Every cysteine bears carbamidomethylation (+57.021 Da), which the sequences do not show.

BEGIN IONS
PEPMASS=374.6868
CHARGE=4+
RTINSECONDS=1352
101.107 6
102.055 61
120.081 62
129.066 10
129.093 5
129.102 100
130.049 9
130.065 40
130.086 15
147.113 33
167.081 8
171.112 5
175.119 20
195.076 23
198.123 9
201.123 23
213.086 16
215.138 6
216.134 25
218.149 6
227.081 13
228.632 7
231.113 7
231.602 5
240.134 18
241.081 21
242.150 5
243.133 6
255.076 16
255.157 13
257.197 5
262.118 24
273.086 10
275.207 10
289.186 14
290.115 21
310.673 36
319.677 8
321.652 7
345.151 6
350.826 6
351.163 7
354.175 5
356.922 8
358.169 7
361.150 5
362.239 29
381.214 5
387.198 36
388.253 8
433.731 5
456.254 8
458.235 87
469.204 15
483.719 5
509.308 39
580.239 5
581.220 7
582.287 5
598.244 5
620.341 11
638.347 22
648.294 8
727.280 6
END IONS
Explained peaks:
mz,ion
147.11,y1 +K
275.21,y2 +K
362.24,y3 +S
509.31,y4 +F
255.16,y4^2
638.35,y5 +E
319.68,y5^2
433.73,y7^2 +DL
129.10,y1-H2O
130.09,y1-NH3
257.20,y2-H2O
620.34,y5-H2O
310.67,y5-H2O^2
241.08,b2-H2O
727.28,b6-H2O
102.06,a1
358.17,int(KND)
101.11,K immonium
120.08,F immonium
Candidate: EEEKNDLEFSKK, 0.99
Chemical formula: C64H102N16O25 | Explained intensity: 45% | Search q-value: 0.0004 | Neutral mass: 1494.718 Da | Order not fixed by the main ion series: E1-N5, D6-L7

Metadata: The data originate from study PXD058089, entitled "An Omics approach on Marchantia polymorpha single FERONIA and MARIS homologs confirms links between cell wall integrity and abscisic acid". The sample material stems from Marchantia polymorpha. The sample: run type: fraction series; material: thallus with rhizoids; pooled conditions: Tak-1, Tak-2, Mpfer-1, Mpmri-1; extract: strong cation exchange fractionation; fraction: SCX fraction 7. Protease used: trypsin. Instrument: Q Exactive Plus, HCD.